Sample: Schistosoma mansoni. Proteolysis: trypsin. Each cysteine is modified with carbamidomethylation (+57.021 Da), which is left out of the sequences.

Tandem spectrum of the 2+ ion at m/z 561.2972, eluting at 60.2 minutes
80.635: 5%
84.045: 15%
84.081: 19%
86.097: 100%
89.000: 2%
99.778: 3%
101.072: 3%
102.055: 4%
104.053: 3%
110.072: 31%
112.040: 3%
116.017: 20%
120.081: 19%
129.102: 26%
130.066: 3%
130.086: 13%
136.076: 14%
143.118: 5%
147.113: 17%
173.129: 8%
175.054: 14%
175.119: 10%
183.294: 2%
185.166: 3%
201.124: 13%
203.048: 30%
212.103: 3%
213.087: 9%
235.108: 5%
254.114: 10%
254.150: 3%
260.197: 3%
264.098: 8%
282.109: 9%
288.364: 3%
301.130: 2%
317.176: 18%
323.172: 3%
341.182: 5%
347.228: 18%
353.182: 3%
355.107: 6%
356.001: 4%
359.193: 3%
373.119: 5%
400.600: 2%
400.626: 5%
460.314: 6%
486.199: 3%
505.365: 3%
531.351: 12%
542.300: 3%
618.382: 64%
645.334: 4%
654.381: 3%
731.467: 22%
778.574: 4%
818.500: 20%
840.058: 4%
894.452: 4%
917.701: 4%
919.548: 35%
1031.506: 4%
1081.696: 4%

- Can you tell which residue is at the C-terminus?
  Lysine, i.e. K.

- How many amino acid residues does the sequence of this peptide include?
  A total of 10 residues.

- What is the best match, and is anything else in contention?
  1) (+42.01)-CTSLSALSLK - 0.99

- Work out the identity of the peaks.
  - 147.113: y1
- 260.197: y2
- 347.228: y3
- 460.314: y4
- 531.351: y5
- 618.382: y6
- 731.467: y7
- 818.500: y8
- 919.548: y9
- 203.048: b1
- 129.102: y1-H2O
- 130.086: y1-NH3
- 373.119: b3-H2O
- 486.199: b4-H2O
- 175.054: a1
- 173.129: internal SL-CO
- 201.124: internal SL
- 359.193: internal SLSA
- 84.081: K-NH3 immonium
- 86.097: L/I immonium

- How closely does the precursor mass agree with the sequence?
  The calculated m/z comes out at 561.2972, for an error of 0.0 ppm.

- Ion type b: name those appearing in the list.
  b1.

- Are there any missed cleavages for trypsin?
  Count: 0.

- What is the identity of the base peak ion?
  m/z 86.097 is labelled L/I immonium, which refers to the immonium ion of leucine or isoleucine.